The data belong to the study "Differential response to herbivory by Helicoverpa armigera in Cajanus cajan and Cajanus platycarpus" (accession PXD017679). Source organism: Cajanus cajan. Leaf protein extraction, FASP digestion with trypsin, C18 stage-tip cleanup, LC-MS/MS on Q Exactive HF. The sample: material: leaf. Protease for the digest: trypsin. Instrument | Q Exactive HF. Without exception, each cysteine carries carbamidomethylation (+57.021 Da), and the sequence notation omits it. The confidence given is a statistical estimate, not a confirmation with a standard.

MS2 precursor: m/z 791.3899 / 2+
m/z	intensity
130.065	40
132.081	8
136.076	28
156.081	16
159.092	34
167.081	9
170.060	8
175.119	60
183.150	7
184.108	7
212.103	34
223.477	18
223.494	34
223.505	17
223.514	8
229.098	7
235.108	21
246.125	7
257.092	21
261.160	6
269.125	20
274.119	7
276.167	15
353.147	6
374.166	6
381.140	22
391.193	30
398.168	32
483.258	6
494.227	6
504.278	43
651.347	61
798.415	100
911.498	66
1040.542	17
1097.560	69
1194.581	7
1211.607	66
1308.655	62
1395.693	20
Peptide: WSPNGELFFITDR
Posterior probability: 0.99
Chemical formula: C74H104N18O21 | Theoretical neutral mass: 1580.7623 Da | Precursor mass error: +1.8 ppm | Matched intensity: 72% | Cleavages seen: 11 of 12 | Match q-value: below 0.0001 | Measured neutral mass: 1580.765 Da
Fragment annotation:
130.065	40	none
132.081	8	none
136.076	28	none
156.081	16	none
159.092	34	Imm-W
167.081	9	none
170.060	8	none
175.119	60	y1
183.150	7	none
184.108	7	int(PN-CO)
212.103	34	int(PN)
223.477	18	none
223.494	34	none
223.505	17	none
223.514	8	none
229.098	7	none
235.108	21	none
246.125	7	a2
257.092	21	none
261.160	6	int(LF)
269.125	20	int(PNG)
274.119	7	b2
276.167	15	none
353.147	6	none
374.166	6	y3-NH3
381.140	22	none
391.193	30	y3
398.168	32	int(PNGE)
483.258	6	none
494.227	6	none
504.278	43	y4
651.347	61	y5
798.415	100	y6
911.498	66	y7
1040.542	17	y8
1097.560	69	y9
1194.581	7	y10-NH3
1211.607	66	y10
1308.655	62	y11
1395.693	20	y12